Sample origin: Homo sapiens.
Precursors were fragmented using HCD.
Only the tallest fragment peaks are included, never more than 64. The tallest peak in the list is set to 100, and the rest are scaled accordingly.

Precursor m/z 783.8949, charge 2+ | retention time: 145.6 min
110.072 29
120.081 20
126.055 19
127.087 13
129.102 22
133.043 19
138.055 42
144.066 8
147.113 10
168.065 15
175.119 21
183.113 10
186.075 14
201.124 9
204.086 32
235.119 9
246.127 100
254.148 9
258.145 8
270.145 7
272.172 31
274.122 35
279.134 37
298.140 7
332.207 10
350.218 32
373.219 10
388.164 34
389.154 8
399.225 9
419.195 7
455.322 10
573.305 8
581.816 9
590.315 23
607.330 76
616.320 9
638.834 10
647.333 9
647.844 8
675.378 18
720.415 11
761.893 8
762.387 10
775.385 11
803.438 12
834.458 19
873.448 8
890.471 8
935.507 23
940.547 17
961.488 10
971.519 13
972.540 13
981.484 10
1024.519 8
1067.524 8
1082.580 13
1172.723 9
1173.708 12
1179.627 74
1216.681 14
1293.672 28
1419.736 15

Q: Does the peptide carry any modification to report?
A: Yes, the peptide carries carbamidomethylation on C1.

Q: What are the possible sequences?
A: {"C(cam)INPFTNLPHTPR": "99%"}

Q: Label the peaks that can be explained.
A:
y1	175.119
y2	272.172
y3	373.219
y5	607.330
y6	720.415
y7	834.458
y8	935.507
y9	1082.580
y10	1179.627
y10++	590.315
y11	1293.672
y11++	647.333
b2	274.122
b3	388.164
a1	133.043
a2	246.127
precursor-NH3++	775.385
int. PH	235.119
int. PFTNL	573.305
imm(H)	110.072
imm(F)	120.081

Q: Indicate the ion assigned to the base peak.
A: m/z 246.127 represents a2, namely the first 2 residues (CI), charge 1+, minus CO.

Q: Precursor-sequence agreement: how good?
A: The computed m/z is 783.8959; the error is therefore -1.3 ppm.